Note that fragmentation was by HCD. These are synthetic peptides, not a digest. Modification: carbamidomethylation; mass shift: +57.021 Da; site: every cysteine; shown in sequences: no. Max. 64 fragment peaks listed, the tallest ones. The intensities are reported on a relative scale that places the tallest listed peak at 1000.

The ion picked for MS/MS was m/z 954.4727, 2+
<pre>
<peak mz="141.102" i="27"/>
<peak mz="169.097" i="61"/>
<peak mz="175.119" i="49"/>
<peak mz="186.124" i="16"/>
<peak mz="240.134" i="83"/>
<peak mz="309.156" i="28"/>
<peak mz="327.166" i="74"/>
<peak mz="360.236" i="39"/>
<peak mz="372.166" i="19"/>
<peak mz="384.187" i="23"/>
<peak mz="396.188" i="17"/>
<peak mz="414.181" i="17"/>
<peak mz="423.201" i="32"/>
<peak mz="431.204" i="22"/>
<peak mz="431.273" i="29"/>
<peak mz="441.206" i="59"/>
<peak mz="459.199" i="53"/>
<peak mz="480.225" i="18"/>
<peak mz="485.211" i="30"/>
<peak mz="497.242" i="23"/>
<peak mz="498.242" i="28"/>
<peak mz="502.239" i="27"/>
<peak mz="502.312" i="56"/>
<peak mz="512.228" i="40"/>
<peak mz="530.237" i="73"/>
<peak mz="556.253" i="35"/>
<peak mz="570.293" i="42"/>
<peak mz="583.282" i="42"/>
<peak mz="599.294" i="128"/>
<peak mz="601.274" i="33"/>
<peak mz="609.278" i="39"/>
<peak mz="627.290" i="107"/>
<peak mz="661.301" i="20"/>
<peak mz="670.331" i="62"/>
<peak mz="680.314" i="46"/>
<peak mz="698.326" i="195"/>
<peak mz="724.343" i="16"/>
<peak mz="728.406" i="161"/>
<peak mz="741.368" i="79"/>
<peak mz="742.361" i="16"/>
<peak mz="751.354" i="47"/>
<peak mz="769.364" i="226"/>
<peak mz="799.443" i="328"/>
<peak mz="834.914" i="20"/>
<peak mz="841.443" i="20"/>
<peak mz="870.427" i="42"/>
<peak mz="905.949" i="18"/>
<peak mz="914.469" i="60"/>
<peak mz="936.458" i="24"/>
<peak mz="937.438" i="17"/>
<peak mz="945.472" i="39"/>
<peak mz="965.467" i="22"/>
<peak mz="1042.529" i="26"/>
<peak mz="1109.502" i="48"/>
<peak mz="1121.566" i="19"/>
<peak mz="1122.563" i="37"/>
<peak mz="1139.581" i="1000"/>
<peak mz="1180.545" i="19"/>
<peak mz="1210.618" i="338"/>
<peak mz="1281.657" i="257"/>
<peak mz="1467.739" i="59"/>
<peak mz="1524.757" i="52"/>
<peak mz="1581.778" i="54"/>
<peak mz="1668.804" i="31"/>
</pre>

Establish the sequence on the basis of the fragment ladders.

The precursor, m/z 954.4727 with charge state 2+, has neutral mass 1906.931 Da.

The y ladder begins at 19.018 (water plus a proton) and is read from the C-terminus:
y1 175.119: +156.101 = R
y3 360.236: +185.117 = perhaps G + K (order unknown)
y4 431.273: +71.037 = A
y5 502.312: +71.039 = A
y7 728.406: +226.094 = perhaps E + P (order unknown)
y8 799.443: +71.037 = A
y9 914.469: +115.026 = D
y10 1042.529: +128.060 = Q
y11 1139.581: +97.052 = P
y12 1210.618: +71.037 = A
y13 1281.657: +71.039 = A
y14 1467.739: +186.082 = W
y15 1524.757: +57.018 = G
y16 1581.778: +57.021 = G
y17 1668.804: +87.026 = S
Final y -> MH+: 239.13 = a gap of unknown composition

With a proton (1.007) as the starting point, the b ladder from the N-terminus reads:
b2 169.097: +168.090 = perhaps A + P (order unknown)
b3 240.134: +71.037 = A
b4 327.166: +87.032 = S
b5 384.187: +57.021 = G
b6 441.206: +57.019 = G
b7 627.290: +186.084 = W
b8 698.326: +71.036 = A
b9 769.364: +71.038 = A
b(n) 1109.502: +340.138 = a gap of unknown composition
b(n) 1180.545: +71.043 = A

Combined: [168.090 Da]ASGGWAAPQDA[226.094 Da]AA[185.117 Da]R. These steps give only the mass of each gap.

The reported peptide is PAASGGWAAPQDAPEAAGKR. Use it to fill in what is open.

PA accounts for the 168.090 gap (calc. 168.090).
PE accounts for the 226.094 gap (calc. 226.095).
GK accounts for the 185.117 gap (calc. 185.116).
Peptide mass: 1906.929 Da (calculated).

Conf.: firm
Assigned peaks:
- 141.102: a2
- 169.097: b2
- 175.119: y1
- 186.124: internal GK
- 240.134: b3
- 309.156: b4-H2O
- 327.166: b4
- 360.236: y3
- 372.166: internal GGWA
- 384.187: b5
- 423.201: b6-H2O
- 431.273: y4
- 441.206: b6
- 502.312: y5
- 570.293: y11^2+
- 599.294: a7
- 609.278: b7-H2O
- 627.290: b7
- 670.331: a8
- 680.314: b8-H2O
- 698.326: b8
- 728.406: y7
- 741.368: a9
- 751.354: b9-H2O
- 769.364: b9
- 799.443: y8
- 834.914: y17^2+
- 870.427: y18^2+
- 905.949: y19^2+
- 914.469: y9
- 945.472: parent-H2O^2+
- 1042.529: y10
- 1109.502: b12
- 1121.566: y11-H2O
- 1122.563: y11-NH3
- 1139.581: y11
- 1180.545: b13
- 1210.618: y12
- 1281.657: y13
- 1467.739: y14
- 1524.757: y15
- 1581.778: y16
- 1668.804: y17